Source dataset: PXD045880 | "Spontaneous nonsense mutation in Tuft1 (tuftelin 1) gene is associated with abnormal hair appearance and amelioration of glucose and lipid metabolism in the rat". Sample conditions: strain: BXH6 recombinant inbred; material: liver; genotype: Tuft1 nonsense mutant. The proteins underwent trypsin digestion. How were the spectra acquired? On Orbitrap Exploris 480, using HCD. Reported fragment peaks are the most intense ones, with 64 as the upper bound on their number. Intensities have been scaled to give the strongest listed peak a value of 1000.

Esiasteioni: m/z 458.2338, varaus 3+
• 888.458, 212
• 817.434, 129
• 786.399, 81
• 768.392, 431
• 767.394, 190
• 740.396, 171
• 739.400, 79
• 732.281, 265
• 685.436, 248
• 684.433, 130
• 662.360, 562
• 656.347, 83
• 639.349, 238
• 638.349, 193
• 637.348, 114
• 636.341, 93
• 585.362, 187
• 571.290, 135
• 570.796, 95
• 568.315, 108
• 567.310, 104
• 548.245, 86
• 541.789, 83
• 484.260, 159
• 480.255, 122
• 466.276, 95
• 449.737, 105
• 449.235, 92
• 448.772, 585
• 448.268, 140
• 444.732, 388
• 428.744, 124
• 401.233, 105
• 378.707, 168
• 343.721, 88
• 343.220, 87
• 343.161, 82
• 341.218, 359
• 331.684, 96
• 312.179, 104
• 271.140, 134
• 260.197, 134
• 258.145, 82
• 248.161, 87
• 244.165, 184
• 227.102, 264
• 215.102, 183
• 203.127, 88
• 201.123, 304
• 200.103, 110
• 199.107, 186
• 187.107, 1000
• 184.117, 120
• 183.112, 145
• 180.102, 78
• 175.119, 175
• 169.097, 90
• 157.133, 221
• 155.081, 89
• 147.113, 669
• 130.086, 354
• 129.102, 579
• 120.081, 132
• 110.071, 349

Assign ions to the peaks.
147.113 -> y1, 244.165 -> y2, 341.218 -> y3, 662.360 -> y6, 331.684 -> y6^2, 888.458 -> y8, 444.732 -> y8^2, 480.255 -> y9^2, 215.102 -> b2, 343.161 -> b3, 129.102 -> y1-18, 130.086 -> y1-17, 570.796 -> y11-18^2, 571.290 -> y11-17^2, 187.107 -> a2, 271.140 -> int(QAA), 548.245 -> int(PEPSH), 110.071 -> imm(H)

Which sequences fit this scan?
DVQAAPEPSHPPK
Estimated confidence: near certain, 99%

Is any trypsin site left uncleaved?
Zero missed sites.